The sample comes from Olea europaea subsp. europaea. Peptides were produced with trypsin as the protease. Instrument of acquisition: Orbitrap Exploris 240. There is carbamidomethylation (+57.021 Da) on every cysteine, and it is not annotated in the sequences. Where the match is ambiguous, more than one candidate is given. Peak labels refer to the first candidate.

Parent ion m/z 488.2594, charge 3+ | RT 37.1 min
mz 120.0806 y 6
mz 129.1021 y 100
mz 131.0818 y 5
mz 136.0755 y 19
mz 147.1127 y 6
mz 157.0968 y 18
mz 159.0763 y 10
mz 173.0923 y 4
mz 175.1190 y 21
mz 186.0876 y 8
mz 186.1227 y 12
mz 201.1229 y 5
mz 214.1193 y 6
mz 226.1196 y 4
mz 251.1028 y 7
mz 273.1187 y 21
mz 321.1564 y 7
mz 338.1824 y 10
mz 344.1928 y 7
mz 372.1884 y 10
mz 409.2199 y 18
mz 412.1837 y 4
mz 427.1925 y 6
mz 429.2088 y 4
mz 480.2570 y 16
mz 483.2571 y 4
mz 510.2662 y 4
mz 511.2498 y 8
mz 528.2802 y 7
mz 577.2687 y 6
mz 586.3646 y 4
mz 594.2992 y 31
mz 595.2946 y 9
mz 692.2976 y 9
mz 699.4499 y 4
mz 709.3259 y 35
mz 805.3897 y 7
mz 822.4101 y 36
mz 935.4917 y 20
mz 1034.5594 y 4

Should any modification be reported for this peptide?
None.

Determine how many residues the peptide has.
14 residues long.

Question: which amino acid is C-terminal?
That is arginine (R).

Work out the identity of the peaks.
175.1190 y1 | 338.1824 y2 | 409.2199 y3 | 480.2570 y4 | 594.2992 y5 | 709.3259 y6 | 822.4101 y7 | 935.4917 y8 | 1034.5594 y9 | 157.0968 b2 | 429.2088 b5 | 528.2802 b6 | 321.1564 y2-NH3 | 577.2687 y5-NH3 | 692.2976 y6-NH3 | 805.3897 y7-NH3 | 226.1196 b3-H2O | 412.1837 b5-NH3 | 510.2662 b6-H2O | 511.2498 b6-NH3 | 129.1021 a2 | 131.0818 internal-SA-CO | 159.0763 internal-SA | 186.0876 internal-AN | 186.1227 internal-NV-CO | 214.1193 internal-NV | 273.1187 internal-SAN | 372.1884 internal-VSAN | 136.0755 immonium Y

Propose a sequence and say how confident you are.
1. GVSANVLLDNAAYR, probability 0.99

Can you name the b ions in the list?
b2, b5 and b6.